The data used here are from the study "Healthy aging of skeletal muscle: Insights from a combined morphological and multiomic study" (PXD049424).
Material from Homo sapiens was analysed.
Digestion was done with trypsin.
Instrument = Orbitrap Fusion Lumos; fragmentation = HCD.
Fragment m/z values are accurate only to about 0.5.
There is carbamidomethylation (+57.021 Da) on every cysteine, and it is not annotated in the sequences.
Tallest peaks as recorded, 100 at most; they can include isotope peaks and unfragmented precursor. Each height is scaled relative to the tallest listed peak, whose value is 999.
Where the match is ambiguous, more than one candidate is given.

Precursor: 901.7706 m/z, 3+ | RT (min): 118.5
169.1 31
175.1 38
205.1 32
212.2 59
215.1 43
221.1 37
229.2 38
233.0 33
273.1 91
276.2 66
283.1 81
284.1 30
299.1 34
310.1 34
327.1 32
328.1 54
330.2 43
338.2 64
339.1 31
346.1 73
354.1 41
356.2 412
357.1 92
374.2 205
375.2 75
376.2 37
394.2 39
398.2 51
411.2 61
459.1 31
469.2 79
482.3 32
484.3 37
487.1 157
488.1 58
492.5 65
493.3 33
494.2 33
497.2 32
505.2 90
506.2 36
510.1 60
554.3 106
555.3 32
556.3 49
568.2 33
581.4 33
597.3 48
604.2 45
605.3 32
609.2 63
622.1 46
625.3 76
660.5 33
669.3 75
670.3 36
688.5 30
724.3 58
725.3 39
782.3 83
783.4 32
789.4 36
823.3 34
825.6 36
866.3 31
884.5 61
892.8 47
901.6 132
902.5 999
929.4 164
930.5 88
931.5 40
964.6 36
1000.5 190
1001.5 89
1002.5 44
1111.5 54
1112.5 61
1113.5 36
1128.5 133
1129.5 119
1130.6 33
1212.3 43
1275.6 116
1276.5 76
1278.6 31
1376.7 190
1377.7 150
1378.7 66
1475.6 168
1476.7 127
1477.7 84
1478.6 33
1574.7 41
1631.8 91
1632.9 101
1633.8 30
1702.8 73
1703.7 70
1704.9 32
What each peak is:
175.1: y1 +R
276.2: y2 +T
554.3: y4 +FM
669.3: y5 +D
782.3: y6 +I
929.4: y7 +F
1000.5: y8 +A
1128.5: y9 +Q
1275.6: y10 +F
1376.7: y11 +T
1475.6: y12 +V
1574.7: y13 +V
1631.8: y14 +G
1702.8: y15 +A
273.1: b2 +(fo)-IM
374.2: b3 +T
505.2: b4 +M
604.2: b5 +V
356.2: b3-18
487.1: b4-18
1112.5: b11-17
346.1: a3
357.1: b3-18 M+1
375.2: b3 M+1
488.1: b4-18 M+1
506.2: b4 M+1
555.3: y4 M+1
670.3: y5 M+1
783.4: y6 M+1
1113.5: b11-17 M+1
1276.5: y10 M+1
1377.7: y11 M+1
1476.7: y12 M+1
1632.9: y14 M+1
Potential peptides:
* (fo)-IMTMVDPNAAGVVTFQAFIDFMTR: 90%
Modified residues: formylation on the N-terminus | Monoisotopic mass: 2702.2907 Da | Mass error: -0.3 ppm | Explained intensity: 46% | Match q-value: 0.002 | Species: Homo sapiens | Neutral mass: 2702.290 Da | Residues the ladder does not order: I1-M2, D6-A9, F21-M22